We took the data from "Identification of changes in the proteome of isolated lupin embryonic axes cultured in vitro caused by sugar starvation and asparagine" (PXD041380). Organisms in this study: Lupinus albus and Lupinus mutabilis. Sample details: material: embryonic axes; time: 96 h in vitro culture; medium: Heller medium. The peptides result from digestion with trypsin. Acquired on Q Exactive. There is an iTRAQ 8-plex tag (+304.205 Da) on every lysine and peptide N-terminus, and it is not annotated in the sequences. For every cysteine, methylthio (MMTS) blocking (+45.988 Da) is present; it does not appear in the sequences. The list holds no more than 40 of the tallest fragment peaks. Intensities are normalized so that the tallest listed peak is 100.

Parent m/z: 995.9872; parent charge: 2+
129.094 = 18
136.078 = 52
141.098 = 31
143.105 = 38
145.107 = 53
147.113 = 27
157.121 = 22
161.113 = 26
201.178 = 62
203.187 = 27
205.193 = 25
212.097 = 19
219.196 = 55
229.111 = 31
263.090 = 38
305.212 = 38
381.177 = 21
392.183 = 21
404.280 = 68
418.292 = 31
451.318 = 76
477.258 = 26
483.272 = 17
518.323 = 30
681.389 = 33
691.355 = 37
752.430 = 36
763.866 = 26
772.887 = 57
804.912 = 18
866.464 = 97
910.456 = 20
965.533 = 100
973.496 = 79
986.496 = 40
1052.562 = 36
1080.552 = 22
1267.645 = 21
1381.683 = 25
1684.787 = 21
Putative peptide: VNYANVSTNNYALDE
Estimated probability: 99%
Lower-ranked matches: nothing close
PTMs: only the fixed ones; Theoretical neutral mass: 1989.9587 Da; Intensity explained: 38%; Bonds covered: 10 of 14; Termini: one end was not made by the enzyme; Residues whose order the peaks leave open: T8-N9, Y11-L13, D14-E15
Matched peaks:
136.078 → Imm-Y
263.090 → y2
305.212 → cleaved tag
404.280 → b1
518.323 → b2
681.389 → b3
752.430 → b4
866.464 → b5
965.533 → b6
1052.562 → b7
1267.645 → b9
1381.683 → b10